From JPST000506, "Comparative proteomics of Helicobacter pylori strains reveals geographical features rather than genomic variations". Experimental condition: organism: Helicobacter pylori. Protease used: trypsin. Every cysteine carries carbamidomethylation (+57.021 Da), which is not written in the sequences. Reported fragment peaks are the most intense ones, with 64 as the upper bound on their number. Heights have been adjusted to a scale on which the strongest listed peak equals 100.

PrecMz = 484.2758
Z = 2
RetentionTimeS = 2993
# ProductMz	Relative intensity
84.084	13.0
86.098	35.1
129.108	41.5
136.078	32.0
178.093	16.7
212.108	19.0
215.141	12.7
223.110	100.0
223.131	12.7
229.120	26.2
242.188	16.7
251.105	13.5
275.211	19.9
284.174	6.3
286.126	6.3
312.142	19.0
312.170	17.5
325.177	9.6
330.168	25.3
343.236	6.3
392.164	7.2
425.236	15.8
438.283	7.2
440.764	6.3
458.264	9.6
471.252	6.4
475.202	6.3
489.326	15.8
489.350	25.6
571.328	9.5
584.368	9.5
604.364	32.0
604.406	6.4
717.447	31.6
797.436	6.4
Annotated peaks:
275.211 → y2+
489.350 → y4+
604.364 → y5+
717.447 → y6+
440.764 → y7++
251.105 → b2+
223.110 → a2+
215.141 → TL internal
229.120 → ID internal
242.188 → LK internal
330.168 → IDT internal
343.236 → TLK internal
458.264 → DTLK internal
86.098 → imm(L/I)
136.078 → imm(Y)
Sequence: SYIDTLKK
ID confidence: 0.95
Modifications: none
Molecular formula: C44H74N10O14
Bonds covered: 5 of 7
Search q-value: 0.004
Protein match: tRNA-specific 2-thiouridylase MnmA (mnmA, O25893)
Stretches of unproven order: T5-L6